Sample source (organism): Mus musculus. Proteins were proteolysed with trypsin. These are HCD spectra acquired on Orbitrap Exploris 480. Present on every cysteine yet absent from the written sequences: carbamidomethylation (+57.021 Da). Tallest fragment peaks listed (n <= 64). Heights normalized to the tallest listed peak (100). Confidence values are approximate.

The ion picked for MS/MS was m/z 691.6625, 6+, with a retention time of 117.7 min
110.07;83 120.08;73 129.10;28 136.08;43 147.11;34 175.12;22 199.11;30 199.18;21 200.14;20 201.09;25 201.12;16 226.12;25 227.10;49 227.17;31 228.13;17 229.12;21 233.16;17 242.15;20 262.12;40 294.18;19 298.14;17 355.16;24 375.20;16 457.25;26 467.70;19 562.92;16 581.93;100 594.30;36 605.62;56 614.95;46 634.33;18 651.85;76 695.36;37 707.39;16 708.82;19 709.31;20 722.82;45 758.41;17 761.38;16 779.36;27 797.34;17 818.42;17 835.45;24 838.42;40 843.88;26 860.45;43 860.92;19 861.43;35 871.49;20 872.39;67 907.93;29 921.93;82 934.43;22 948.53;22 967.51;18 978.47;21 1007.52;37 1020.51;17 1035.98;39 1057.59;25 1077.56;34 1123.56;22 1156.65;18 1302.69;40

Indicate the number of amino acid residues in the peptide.
35 amino acid residues.

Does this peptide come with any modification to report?
No, there is none to report.

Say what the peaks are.
147.11 y1 +K
294.18 y2 +F
457.25 y3 +Y
594.30 y4 +H
707.39 y5 +L
835.45 y6 +Q
948.53 y7 +L
1077.56 y8 +E
1302.69 y10 +PQ
651.85 y10^2
695.36 y11^2 +S
860.92 y14^2 +AEM
797.34 b7
467.70 b8^2 +H
722.82 b12^2
779.36 b13^2 +L
843.88 b14^2 +E
562.92 b14^3
872.39 b15^2 +G
581.93 b15^3
921.93 b16^2 +V
614.95 b16^3
978.47 b17^2 +I
1035.98 b18^2 +D
129.10 y1-H2O
818.42 y6-NH3
199.11 int. PE-CO
201.09 int. EA
201.12 int. TV
226.12 int. QP
227.10 int. PE
229.12 int. ID
242.15 int. LQ
298.14 int. PEA
355.16 int. QPE
110.07 imm. H
120.08 imm. F
136.08 imm. Y

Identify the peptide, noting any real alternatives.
{"STVHDQEHIMEHLEGVIDQPEAEMSPQELQLHYFK": "99%"}

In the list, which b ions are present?
b7, b8, b12, b13, b14, b15, b16, b17 and b18.

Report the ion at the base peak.
m/z 581.93 = b15^3; the first 15 residues (STVHDQEHIMEHLEG), charge 3+.

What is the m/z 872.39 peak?
The peak at m/z 872.39 belongs to b15^2, i.e. the first 15 residues (STVHDQEHIMEHLEG), charge 2+.

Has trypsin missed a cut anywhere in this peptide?
No, none.